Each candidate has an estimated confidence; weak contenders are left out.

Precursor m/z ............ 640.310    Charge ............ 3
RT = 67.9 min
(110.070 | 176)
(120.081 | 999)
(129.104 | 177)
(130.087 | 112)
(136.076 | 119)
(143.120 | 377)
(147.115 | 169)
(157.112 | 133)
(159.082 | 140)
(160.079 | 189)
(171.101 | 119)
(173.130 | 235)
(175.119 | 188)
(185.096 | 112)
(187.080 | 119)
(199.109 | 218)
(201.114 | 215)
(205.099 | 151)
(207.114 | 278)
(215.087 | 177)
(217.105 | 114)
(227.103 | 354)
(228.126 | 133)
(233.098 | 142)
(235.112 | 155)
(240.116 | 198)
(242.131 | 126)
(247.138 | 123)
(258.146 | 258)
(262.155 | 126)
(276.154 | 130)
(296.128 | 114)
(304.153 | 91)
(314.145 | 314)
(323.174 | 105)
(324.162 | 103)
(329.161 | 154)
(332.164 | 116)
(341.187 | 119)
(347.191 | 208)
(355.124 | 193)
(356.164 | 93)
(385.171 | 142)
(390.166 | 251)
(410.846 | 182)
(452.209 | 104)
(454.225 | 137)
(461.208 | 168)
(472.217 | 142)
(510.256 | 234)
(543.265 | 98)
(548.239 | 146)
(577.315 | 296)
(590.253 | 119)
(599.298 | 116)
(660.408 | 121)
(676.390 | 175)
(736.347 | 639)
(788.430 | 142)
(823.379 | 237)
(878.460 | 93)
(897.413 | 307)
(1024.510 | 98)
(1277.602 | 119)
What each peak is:
  120.081 immonium F
  130.087 y1-NH3
  136.076 immonium Y
  147.115 y1
  205.099 a2
  215.087 b2-H2O
  233.098 b2
  258.146 y2-H2O
  276.154 y2
  332.164 b3
  347.191 y3
  390.166 int PEY
  472.217 b5-H2O
  510.256 y4
  543.265 b6-H2O
  736.347 y6
  823.379 y7
Candidate sequences:
1. MTVASATSFSLSPEYAEK 0.90
PTMs: none
Calculated monoisotopic mass: 1917.9030 Da
Explained intensity: 35%
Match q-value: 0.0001
Source protein: Acetyl-CoA hydrolase (Cgl2569, Q8NMK4)
Position in protein: 318-335
Observed mass: 1917.908 Da
Order not shown by the fragments: M1-T2, A4-L11, P13-E14

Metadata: Species of origin: Corynebacterium glutamicum ATCC 13032. Conditions of this sample: strain: ATCC 13032; genotype: wild type; material: cells; medium: glucose minimal medium; time: late exponential phase; treatment: regular iron; dose: 36 µM iron. Digestion: trypsin. These spectra were measured on TripleTOF 6600.